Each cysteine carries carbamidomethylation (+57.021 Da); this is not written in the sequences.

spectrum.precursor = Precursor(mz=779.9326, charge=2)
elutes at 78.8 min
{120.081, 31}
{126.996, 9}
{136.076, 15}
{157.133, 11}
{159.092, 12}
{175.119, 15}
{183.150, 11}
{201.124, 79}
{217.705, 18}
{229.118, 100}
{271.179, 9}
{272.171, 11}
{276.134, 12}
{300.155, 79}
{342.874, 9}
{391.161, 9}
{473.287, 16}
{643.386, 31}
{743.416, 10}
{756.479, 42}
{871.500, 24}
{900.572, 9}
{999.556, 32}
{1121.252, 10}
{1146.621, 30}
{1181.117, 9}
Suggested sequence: DIALFQDLGINAIR
Match confidence: 99%
Modifications: none
Chemical formula: C70H115N19O21
Monoisotopic mass: 1557.8515 Da
Error: -0.5 ppm
Intensity explained: 79%
Backbone bonds with an ion: 9 of 13
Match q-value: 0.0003
Order not shown by the fragments: D1-I2, G9-I10, N11-I13
Ion assignments: y1 175.119; y4 473.287; y6 643.386; y7 756.479; y8 871.500; y9 999.556; y10 1146.621; b2 229.118; b3 300.155; y2-NH3 271.179; a2 201.124; FQ internal 276.134; FQD internal 391.161; imm F 120.081

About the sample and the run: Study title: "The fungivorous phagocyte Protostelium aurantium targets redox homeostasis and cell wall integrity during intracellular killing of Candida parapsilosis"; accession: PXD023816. Species listed for the study: Lodderomyces parapsilosis and Planoprotostelium fungivorum. The study examines how the fungivorous amoeba Protostelium aurantium kills the pathogenic yeast Candida parapsilosis. Intracellular vesicles (cytoplasmic granules) of amoebae fed on C. parapsilosis were isolated, acid-extracted and analysed by proteomics to identify fungolytic vesicular proteins. Sample details: material: amoeba trophozoite cytoplasmic granules; medium: 2 mM phosphate buffer with Candida parapsilosis as food; extract: 2% acetic acid extract of membrane pellet, 10 kDa concentrated. The peptides result from digestion with trypsin. Mass spectrometer: Q Exactive HF.